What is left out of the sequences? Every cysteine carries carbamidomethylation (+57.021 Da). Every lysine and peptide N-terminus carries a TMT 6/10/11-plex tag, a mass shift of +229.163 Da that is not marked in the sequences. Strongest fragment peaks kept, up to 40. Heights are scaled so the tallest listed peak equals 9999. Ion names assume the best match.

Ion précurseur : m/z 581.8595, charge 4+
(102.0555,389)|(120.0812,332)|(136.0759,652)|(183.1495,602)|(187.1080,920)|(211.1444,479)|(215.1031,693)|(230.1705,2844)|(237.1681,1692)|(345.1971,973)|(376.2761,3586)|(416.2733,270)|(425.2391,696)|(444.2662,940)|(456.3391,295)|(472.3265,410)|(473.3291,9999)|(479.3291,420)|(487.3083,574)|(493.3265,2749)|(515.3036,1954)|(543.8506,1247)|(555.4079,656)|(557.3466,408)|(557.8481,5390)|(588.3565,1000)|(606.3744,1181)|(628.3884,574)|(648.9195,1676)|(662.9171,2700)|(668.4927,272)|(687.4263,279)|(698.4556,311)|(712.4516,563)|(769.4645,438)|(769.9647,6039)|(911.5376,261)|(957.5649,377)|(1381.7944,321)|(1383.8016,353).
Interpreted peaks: 376.2761 y1, 473.3291 y2, 237.1681 y2++, 588.3565 y3, 687.4263 y4, 345.1971 b1, 444.2662 b2, 515.3036 b3, 628.3884 b4, 493.3265 b5++, 557.8481 b6++, 606.3744 b7++, 662.9171 b8++, 712.4516 b9++, 769.9647 b10++, 769.4645 y5-NH3, 416.2733 a2, 487.3083 a3, 183.1495 internal-PL-CO, 187.1080 internal-VD-CO, 211.1444 internal-PL, 215.1031 internal-VD, 425.2391 internal-PLVD, 102.0555 imm. E, 230.1705 intact tag
Sequence: DVAIKEPLVDVVDPK, confident, 99%
Modifications: only the fixed ones | Theoretical neutral mass: 2323.3971 Da | Mass error: +5.1 ppm | Bond coverage: 14 of 14 | Protein match: Protein arginine N-methyltransferase 1 (Prmt1, Q9JIF0) | Location: 229-243 | Organism: Mus musculus | Precursor neutral mass: 2323.409 Da

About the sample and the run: This sample is of Mus musculus origin. Conditions of this sample: material: skeletal muscle. Peptides were generated by digestion with trypsin. Run on Q Exactive HF.